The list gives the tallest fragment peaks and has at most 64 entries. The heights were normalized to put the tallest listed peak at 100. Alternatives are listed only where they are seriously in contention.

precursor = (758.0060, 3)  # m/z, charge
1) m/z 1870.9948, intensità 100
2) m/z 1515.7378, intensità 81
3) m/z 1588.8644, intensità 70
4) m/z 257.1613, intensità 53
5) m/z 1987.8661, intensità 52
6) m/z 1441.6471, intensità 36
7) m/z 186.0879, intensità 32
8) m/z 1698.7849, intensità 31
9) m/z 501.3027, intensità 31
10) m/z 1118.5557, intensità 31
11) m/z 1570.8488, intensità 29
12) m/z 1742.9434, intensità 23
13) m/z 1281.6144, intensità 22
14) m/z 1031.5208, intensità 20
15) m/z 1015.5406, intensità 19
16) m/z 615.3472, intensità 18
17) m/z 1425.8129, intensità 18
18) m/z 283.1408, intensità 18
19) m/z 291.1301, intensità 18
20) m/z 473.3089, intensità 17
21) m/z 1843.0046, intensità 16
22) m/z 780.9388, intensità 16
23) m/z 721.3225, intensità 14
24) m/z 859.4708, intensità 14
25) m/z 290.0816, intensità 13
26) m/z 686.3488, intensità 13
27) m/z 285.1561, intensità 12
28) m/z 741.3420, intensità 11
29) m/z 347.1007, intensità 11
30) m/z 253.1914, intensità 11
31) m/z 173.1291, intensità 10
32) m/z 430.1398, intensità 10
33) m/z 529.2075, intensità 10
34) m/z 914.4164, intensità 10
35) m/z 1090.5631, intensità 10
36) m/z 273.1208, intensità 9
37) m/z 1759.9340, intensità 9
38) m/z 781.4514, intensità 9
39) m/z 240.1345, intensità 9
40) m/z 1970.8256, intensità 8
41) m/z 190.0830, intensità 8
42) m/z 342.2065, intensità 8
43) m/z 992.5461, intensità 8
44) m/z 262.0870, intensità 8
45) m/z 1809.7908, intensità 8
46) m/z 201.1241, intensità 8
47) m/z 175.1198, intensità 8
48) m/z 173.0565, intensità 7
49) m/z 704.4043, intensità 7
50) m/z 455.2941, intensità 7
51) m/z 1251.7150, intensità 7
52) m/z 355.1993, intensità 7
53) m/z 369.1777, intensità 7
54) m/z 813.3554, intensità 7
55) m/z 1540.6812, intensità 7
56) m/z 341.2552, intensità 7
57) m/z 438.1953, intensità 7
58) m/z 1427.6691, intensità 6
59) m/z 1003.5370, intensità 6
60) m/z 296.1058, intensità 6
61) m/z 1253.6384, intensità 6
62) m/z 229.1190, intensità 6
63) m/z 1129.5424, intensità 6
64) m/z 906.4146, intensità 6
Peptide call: AGGVC[+57.0215]EGTVC[+57.0215]YSGDMLNPT[+27.9949]KK (prob. 80%) or anything else (prob. 20%)
Peak assignments:
186.0879 → b3
257.1613 → a4
285.1561 → b4
347.1007 → internal-C[+57.0215]EG
355.1993 → internal-PT[+27.9949]K
501.3027 → y4
615.3472 → y5
721.3225 → y12++
813.3554 → b9-H2O
859.4708 → y7
914.4164 → y16++
1031.5208 → y9
1118.5557 → y10
1281.6144 → y11
1441.6471 → y12
1698.7849 → y15
1970.8256 → y17-NH3
1987.8661 → y17

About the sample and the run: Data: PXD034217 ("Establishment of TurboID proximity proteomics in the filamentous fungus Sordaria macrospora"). Sample organism: Sordaria macrospora. Sample conditions: material: mycelium; medium: Sordaria Westergaard's medium with 50 nM biotin and 40 mg/L arginine; time: 4 days growth; treatment: biotin boost 10 µM, 30 min; extract: biotin affinity purification (Strep-Tactin). Enzymatic digestion was performed using trypsin. MS used: Q Exactive HF. Fragments with a clear isotope pattern were recalculated as singly charged ions.